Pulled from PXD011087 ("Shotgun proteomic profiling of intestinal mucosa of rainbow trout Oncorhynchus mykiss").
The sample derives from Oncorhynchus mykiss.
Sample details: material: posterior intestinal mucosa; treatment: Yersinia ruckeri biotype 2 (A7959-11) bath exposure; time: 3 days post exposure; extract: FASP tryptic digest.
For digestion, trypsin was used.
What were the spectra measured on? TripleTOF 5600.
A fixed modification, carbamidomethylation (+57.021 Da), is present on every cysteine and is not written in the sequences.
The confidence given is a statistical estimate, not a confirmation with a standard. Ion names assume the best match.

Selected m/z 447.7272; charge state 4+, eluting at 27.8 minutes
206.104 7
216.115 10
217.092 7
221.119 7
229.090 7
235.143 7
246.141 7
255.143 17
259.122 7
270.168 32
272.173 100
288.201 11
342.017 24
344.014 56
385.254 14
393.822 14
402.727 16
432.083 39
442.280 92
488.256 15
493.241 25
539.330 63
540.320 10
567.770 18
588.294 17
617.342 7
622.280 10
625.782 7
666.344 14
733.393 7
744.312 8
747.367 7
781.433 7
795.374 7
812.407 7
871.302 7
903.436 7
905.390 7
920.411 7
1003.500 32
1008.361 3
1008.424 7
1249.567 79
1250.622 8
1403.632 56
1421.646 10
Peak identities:
272.173 → y2 +PR
385.254 → y3 +I
442.280 → y4 +G
539.330 → y5 +P
270.168 → y5^2+
1003.500 → b8
567.770 → b9^2+ +M
1249.567 → b10 +D
1403.632 → b12 +PG
255.143 → y2-NH3
493.241 → b8-H2O^2+
First choice: KIHEHQETMDPGIPR
Estimated probability: 0.90
Mods: none
Molecular formula: C76H122N24O24S
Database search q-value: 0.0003
Protein match: unspecific monooxygenase (LOC110489891, A0A8C7VI77)
Measured neutral mass: 1786.880 Da
Residues whose order the peaks leave open: K1-T8, P14-R15